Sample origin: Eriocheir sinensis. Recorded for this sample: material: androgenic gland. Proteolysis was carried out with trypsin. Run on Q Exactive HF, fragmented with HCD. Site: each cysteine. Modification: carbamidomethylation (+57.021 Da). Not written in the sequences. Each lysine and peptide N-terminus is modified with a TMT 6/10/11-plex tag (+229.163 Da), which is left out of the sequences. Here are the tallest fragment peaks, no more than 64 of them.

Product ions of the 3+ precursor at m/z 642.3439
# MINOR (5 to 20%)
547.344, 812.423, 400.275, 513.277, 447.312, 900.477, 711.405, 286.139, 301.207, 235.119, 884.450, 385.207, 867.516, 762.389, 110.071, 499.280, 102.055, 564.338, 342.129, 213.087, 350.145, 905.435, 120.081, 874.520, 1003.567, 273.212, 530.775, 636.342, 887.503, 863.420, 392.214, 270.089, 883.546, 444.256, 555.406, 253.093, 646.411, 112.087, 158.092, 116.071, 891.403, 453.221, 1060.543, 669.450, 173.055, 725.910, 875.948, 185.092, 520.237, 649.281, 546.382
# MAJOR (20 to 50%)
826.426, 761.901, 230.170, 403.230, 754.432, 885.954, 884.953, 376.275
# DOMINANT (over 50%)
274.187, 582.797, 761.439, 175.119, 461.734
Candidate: AVFVDLEPSVVDEVR with a sodium ion in place of a proton (+21.982 Da) (unlocalised)
Confidence in the match: high, 90%
Source protein: Tubulin alpha chain (F5ANI9); Position in protein: 65-79; Precursor neutral mass: 1924.010 Da
What each peak is: y(1) +R = 175.119, y(2) +V = 274.187, y(3) +E = 403.230, y(8) = 900.477, y(10)++ +LE(+21.98) = 582.797, b(1) +A = 301.207, b(2) +V = 400.275, b(3) +F = 547.344, b(4) +V = 646.411, b(5) +D = 761.439, b(6) +L = 874.520, y(1)-NH3 = 158.092, a(1) = 273.212, p-H2O+++ = 636.342, internal PS = 185.092, E immonium = 102.055, R-NH3 immonium = 112.087, F immonium = 120.081, tag ion = 230.170